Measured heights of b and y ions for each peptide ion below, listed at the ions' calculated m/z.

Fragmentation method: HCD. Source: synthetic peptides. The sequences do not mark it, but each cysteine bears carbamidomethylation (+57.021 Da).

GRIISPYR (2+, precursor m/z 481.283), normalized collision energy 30
175.119; 999 <y1+> | 214.130; 500 <b2+> | 435.235; 250 <y3+> | 522.267; 749 <y4+> | 527.330; 749 <b5+>
635.351; 749 <y5+> | 748.435; 999 <y6+> | 787.446; 500 <b7+>

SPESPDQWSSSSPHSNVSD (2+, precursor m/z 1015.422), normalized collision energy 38
185.092; 909 <b2+> | 221.077; 50 <y2+> | 314.135; 999 <b3+> | 320.145; 30 <y3+> | 401.167; 280 <b4+>
521.220; 30 <y5+> | 613.246; 50 <b6+> | 658.279; 180 <y6+> | 741.305; 100 <b7+> | 755.332; 500 <y7+>
842.364; 70 <y8+> | 927.384; 30 <b8+> | 929.396; 50 <y9+> | 1016.428; 50 <y10+> | 1103.460; 140 <y11+>
1289.539; 80 <y12+> | 1509.624; 20 <b14+> | 1532.625; 30 <y14+> | 1629.678; 30 <y15+>

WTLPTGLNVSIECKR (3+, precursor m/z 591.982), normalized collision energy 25
288.134; 110 <b2+> | 401.218; 10 <b3+> | 503.261; 10 <y8++> | 588.314; 40 <y10++> | 638.838; 50 <y11++>
687.364; 999 <y12++> | 705.371; 20 <y5+> | 743.906; 450 <y13++> | 792.403; 50 <y6+> | 794.430; 130 <y14++>
891.472; 10 <y7+> | 1005.515; 20 <y8+>

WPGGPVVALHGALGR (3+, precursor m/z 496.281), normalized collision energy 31
175.119; 50 <y1+> | 232.140; 40 <y2+> | 284.139; 50 <b2+> | 305.675; 280 <y6++> | 341.161; 10 <b3+>
345.224; 40 <y3+> | 362.217; 40 <y7++> | 397.735; 100 <y8++> | 416.262; 60 <y4+> | 447.269; 190 <y9++>
473.283; 539 <y5+> | 496.804; 80 <y10++> | 545.330; 220 <y11++> | 573.841; 509 <y12++> | 594.303; 20 <b6+>
602.352; 480 <y13++> | 610.342; 480 <y6+> | 650.878; 999 <y14++> | 693.372; 30 <b7+> | 723.426; 230 <y7+>
764.409; 30 <b8+> | 794.463; 500 <y8+> | 877.493; 30 <b9+> | 893.532; 260 <y9+> | 992.600; 50 <y10+>
1203.696; 30 <y13+>

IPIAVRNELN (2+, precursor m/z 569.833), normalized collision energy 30
133.061; 200 <y1+> | 211.144; 420 <b2+> | 246.145; 50 <y2+> | 324.228; 30 <b3+> | 395.265; 50 <b4+>
447.264; 240 <b8++> | 464.764; 20 <y8++> | 503.806; 50 <b9++> | 513.291; 999 <y9++> | 645.331; 80 <y5+>
744.400; 140 <y6+> | 815.437; 529 <y7+> | 893.520; 170 <b8+> | 928.521; 320 <y8+> | 1006.604; 60 <b9+>
1025.574; 190 <y9+>